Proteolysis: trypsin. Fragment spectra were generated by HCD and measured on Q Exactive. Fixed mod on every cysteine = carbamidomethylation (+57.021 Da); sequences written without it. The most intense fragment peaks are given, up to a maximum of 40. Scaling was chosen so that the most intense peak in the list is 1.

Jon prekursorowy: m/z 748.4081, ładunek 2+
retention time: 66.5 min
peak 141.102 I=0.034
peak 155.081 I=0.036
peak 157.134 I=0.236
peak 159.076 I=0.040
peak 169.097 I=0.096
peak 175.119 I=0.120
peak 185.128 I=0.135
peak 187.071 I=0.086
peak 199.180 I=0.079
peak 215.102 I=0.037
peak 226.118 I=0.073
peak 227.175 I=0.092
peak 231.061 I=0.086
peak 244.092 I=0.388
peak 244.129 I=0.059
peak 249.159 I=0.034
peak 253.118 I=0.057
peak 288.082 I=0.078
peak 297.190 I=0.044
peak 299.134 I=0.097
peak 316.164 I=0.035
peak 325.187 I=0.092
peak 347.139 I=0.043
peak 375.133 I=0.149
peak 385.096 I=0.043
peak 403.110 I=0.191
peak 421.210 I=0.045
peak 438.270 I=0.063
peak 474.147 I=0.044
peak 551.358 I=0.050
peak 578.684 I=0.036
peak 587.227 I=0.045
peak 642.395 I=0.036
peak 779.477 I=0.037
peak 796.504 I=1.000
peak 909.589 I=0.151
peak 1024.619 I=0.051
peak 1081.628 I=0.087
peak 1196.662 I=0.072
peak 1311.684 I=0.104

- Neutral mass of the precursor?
  By the relation M = (m/z − 1.00728) × 2, M is 1494.802 Da.

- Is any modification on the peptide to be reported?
  No.

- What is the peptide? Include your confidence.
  {"AIDDGDIPGAVLLAR": "high"}

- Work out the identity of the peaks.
  internal PG at 155.081, a2 at 157.134, y1 at 175.119, b2 at 185.128, internal LL-CO at 199.180, internal PGA at 226.118, internal LL at 227.175, internal DD at 231.061, internal DDG at 288.082, internal PGAV at 325.187, internal DDGD at 403.110, internal PGAVL at 438.270, internal PGAVLL at 551.358, b6 at 587.227, y8-NH3 at 779.477, y8 at 796.504, y9 at 909.589, y10 at 1024.619, y11 at 1081.628, y12 at 1196.662, y13 at 1311.684

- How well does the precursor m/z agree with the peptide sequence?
  The error is -1.7 ppm relative to the theoretical m/z of 748.4094.

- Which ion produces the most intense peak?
  m/z 796.504 is identified as y8, representing the last 8 residues (PGAVLLAR), charge 1+.